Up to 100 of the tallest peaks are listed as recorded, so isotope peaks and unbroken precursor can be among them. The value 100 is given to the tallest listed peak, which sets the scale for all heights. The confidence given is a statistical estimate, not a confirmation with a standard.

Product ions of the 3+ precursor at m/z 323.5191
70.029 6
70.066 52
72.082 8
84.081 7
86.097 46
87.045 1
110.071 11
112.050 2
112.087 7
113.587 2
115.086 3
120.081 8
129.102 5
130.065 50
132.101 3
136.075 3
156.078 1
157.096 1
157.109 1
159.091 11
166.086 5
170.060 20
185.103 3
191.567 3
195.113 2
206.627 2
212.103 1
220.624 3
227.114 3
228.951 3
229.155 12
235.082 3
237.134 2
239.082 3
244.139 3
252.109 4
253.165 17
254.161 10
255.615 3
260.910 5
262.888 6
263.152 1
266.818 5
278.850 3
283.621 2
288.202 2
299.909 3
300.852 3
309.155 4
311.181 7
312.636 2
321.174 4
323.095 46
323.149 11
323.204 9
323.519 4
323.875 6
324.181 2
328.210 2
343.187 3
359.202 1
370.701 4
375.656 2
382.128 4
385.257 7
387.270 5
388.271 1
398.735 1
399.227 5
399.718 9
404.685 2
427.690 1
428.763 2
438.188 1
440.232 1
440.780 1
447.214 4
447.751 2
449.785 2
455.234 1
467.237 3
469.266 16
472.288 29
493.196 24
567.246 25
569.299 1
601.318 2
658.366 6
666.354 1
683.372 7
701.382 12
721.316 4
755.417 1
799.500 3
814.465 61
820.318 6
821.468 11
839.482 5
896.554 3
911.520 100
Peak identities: 132.101 is y1 +L; 229.155 is y2 +P; 385.257 is y3 +R; 472.288 is y4 +S; 658.366 is y5 +W; 814.465 is y6 +R; 911.520 is y7 +P; 311.181 is b3 +GPR; 370.701 is b6 2+ +WSR; 321.174 is y5-NH3 2+; 398.735 is y6-H2O 2+; 399.227 is y6-NH3 2+; 447.751 is y7-NH3 2+; 323.519 is p 3+; 244.139 is internal-SR; 254.161 is internal-PR; 343.187 is internal-RW; 683.372 is internal-PRWSR; 70.066 is Imm-P; 86.097 is Imm-L/I; 112.087 is Imm-R-NH3; 159.091 is Imm-W
Potential peptides: {"GPRWSRPL": 0.99}
Mods: none; Elemental formula: C44H69N15O10; Theoretical neutral mass: 967.5352 Da; Precursor mass error: +0.3 ppm; Backbone bonds with an ion: 7 of 7; Protein: Semaphorin-4C (SEMA4C, Q9C0C4); Location: 405-412; Taxon: Homo sapiens; Order taken from the database: none

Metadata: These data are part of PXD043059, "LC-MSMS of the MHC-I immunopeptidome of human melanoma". The sample analysed here came from Homo sapiens. The sample: extract: MHC class I immunoprecipitated peptides. The samples were not digested with a protease. For these measurements the instrument was orbitrap.